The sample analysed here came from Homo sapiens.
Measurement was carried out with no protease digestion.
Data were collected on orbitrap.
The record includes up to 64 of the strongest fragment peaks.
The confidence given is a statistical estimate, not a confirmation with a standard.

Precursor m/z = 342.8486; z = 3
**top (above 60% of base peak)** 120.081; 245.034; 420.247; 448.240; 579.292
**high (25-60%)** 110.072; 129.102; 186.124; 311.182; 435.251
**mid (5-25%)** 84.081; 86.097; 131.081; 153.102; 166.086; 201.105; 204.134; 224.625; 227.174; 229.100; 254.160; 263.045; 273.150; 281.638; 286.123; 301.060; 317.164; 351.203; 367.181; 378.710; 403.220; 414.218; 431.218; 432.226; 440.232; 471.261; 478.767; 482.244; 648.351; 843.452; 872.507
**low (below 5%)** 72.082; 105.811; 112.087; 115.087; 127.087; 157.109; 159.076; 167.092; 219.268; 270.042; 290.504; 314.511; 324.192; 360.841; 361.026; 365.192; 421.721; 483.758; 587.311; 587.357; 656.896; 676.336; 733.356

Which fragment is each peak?
420.247 [a4], 120.081 [Imm-F], 448.240 [b4], 579.292 [y5], 110.072 [Imm-H], 311.182 [b3], 186.124 [int(GK)], 166.086 [y1], 482.244 [y4], 84.081 [Imm-K-NH3], 201.105 [int(PM-CO)], 351.203 [y3], 286.123 [int(PMG)], 224.625 [b4++], 254.160 [b2], 229.100 [int(PM)], 367.181 [b7++], 414.218 [int(PMGK)], 281.638 [y5-NH3++], 273.150 [b5++], 317.164 [int(MGK)], 431.218 [b4-NH3], 112.087 [Imm-R-NH3], 733.356 [b7], 676.336 [b6]

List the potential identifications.
RPGHPMGKF, 99%

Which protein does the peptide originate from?
Nardilysin (NRDC, O43847), residues 335 to 343.

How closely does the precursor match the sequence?
The calculated m/z comes out at 342.8482, for an error of +1.0 ppm.

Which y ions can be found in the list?
y1, y3, y4 and y5.

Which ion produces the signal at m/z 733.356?
The peak at m/z 733.356 is b7: the first 7 residues (RPGHPMG), charge 1+.